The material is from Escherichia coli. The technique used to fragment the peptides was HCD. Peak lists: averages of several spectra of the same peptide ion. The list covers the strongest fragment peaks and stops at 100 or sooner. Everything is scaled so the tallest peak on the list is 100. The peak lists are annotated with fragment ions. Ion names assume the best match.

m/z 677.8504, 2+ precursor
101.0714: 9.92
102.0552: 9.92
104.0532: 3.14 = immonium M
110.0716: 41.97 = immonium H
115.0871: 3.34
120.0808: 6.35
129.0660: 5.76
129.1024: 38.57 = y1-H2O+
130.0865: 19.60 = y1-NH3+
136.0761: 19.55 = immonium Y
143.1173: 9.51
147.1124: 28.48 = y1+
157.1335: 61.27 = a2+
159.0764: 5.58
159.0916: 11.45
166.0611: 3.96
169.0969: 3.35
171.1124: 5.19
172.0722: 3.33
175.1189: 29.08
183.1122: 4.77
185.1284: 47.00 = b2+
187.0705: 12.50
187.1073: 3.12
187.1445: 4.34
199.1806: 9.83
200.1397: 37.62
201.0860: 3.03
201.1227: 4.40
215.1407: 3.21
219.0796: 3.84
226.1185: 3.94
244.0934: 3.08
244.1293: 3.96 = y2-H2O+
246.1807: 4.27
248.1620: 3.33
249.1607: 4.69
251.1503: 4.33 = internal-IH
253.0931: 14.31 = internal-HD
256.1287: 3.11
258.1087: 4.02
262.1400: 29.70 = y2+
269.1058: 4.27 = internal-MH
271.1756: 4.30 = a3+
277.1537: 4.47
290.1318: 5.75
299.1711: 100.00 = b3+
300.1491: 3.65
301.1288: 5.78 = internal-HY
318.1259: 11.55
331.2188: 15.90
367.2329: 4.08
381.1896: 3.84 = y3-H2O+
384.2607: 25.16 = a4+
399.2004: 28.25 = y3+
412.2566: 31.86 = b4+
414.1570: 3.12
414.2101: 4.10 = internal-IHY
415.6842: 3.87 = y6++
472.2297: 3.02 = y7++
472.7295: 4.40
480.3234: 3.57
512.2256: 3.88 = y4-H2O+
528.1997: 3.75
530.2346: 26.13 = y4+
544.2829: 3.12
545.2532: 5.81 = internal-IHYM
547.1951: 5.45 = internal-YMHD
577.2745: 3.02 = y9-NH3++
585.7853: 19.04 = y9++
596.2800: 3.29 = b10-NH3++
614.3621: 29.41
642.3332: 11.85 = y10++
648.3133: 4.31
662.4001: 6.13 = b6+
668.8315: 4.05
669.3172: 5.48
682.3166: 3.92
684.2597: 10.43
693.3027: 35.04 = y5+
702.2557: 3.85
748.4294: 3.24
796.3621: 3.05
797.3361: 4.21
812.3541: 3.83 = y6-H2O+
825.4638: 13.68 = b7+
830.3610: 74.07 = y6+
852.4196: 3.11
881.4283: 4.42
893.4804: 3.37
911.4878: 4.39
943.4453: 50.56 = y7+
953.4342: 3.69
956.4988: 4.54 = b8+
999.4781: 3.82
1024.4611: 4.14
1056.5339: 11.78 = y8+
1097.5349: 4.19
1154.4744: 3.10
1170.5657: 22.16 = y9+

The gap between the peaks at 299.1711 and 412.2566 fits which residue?
The observed gap, 113.0855, agrees with the residue mass of leucine or isoleucine (L/I), 113.0841.

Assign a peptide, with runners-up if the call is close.
- ALNIIHYMHDK (99%)

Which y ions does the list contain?
y1, y2, y3, y4, y5, y6, y7, y8, y9 and y10.

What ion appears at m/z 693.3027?
The ion y5+ accounts for m/z 693.3027: the last 5 residues (YMHDK), charge 1+.